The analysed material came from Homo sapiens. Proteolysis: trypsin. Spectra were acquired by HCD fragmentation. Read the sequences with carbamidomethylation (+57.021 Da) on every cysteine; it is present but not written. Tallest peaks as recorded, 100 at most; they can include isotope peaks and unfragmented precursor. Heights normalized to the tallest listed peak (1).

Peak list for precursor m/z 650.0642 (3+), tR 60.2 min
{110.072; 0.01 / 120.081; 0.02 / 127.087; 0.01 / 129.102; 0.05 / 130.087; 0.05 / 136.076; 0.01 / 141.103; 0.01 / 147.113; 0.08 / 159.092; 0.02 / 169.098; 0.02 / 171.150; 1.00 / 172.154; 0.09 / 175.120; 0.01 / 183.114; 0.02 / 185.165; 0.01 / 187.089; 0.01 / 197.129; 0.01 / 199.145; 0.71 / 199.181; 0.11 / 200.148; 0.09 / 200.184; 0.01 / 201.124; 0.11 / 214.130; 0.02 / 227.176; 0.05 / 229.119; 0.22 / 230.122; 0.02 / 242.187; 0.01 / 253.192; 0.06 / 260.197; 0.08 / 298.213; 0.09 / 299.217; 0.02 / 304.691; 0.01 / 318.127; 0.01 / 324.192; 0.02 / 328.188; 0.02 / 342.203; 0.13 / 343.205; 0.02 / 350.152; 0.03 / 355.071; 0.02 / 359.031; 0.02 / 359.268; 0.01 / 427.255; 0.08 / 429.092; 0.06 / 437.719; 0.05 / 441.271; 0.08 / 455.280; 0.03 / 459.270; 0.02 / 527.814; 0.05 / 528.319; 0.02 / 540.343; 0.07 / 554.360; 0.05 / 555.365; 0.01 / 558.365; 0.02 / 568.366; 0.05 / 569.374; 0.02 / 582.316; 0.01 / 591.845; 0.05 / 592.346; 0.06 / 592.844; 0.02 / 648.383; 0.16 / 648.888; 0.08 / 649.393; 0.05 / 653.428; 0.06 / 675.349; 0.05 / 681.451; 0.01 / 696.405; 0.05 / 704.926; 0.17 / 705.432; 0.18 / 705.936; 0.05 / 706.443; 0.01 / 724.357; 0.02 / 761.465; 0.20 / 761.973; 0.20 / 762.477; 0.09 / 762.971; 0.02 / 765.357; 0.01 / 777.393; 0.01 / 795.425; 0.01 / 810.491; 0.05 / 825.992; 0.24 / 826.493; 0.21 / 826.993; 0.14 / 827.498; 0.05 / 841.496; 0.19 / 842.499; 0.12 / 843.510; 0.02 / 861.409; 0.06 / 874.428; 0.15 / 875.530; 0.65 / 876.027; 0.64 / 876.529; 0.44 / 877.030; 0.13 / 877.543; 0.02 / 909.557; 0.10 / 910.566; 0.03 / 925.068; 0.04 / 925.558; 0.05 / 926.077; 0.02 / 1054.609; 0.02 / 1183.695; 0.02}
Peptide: VVVELILQGRPWAQVLK
Posterior probability: 99%
Modifications: none
Molecular formula: C92H154N24O22
Theoretical neutral mass: 1947.1670 Da
Precursor error: +2.0 ppm
Cleavages seen: 13 of 16
Species: Homo sapiens
Observed mass: 1947.171 Da
Residues whose order the peaks leave open: G9-R10, P11-W12, A13-Q14
Ions assigned: y_1-H2O = 129.102, y_1-NH3 = 130.087, y_1 = 147.113, imm W = 159.092, a_2 = 171.150, a_2 iso1 = 172.154, b_2 = 199.145, int. LI-CO = 199.181, b_2 iso1 = 200.148, int. LI-CO iso1 = 200.184, int. VE-CO = 201.124, int. GR = 214.130, int. LI = 227.176, int. VE = 229.119, int. VE iso1 = 230.122, y_2-H2O = 242.187, y_2 = 260.197, b_3 = 298.213, b_3 iso1 = 299.217, int. VEL-H2O = 324.192, int. VVE = 328.188, int. VEL = 342.203, int. VEL iso1 = 343.205, y_3 = 359.268, b_4 = 427.255, int. VVEL = 441.271, y_9 2+ = 527.814, y_9 2+ iso1 = 528.319, b_5 = 540.343, b_10 2+ = 554.360, y_5 = 558.365, y_10 2+ = 591.845, y_10 2+ iso1 = 592.346, y_10 2+ iso2 = 592.844, y_11 2+ = 648.383, y_11 2+ iso1 = 648.888, y_11 2+ iso2 = 649.393, b_6 = 653.428, y_12-NH3 2+ = 696.405, y_12 2+ = 704.926, y_12 2+ iso1 = 705.432, y_12 2+ iso2 = 705.936, y_12 2+ iso3 = 706.443, y_13 2+ = 761.465, y_13 2+ iso1 = 761.973, y_13 2+ iso2 = 762.477, y_14 2+ = 825.992, y_14 2+ iso1 = 826.493, y_14 2+ iso2 = 826.993, y_14 2+ iso3 = 827.498, y_7 = 841.496, y_7 iso1 = 842.499, y_7 iso2 = 843.510, y_15 2+ = 875.530, y_15 2+ iso1 = 876.027, y_15 2+ iso2 = 876.529, y_15 2+ iso3 = 877.030, b_8-NH3 = 877.543, y_16 2+ = 925.068, y_9 = 1054.609